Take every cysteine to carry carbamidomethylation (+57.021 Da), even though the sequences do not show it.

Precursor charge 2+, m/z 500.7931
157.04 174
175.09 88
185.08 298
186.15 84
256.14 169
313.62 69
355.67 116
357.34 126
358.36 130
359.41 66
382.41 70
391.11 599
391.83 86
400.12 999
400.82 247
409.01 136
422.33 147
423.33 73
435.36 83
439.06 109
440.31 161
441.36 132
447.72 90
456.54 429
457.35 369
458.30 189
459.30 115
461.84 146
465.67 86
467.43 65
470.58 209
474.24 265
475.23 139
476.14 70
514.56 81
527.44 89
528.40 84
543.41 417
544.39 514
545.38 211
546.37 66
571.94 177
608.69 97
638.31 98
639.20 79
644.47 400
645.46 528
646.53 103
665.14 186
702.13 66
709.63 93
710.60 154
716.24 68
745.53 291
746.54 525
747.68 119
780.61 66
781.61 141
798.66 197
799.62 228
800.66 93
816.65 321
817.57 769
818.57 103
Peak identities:
mz,ion
175.09,y1
185.08,b2
256.14,b3
357.34,b4
409.01,y8^2
440.31,b5-H2O
456.54,y4 or y9-H2O^2
527.44,b6-H2O
543.41,y5
644.47,y6
745.53,y7
816.65,y8
Rank 1: ALATTSPLAR (near certain)
Modifications: none | Monoisotopic mass: 999.5713 Da | Backbone bonds with an ion: 5 of 9 | Neutral mass: 999.572 Da | Stretches of unproven order: A1-L2, S6-A9

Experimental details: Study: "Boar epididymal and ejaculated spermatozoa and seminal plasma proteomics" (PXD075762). This sample is of Sus scrofa domesticus origin. The sample: strain: Pietrain; material: ejaculated spermatozoa; health: mature fertile; fraction: gel band 3; extract: SDS extraction, SDS-PAGE in-gel tryptic digest. Proteins were proteolysed with trypsin. Note that the data were acquired on LTQ Orbitrap Velos with CID fragmentation. Fragments were measured at unit resolution, so match them within 0.5 m/z.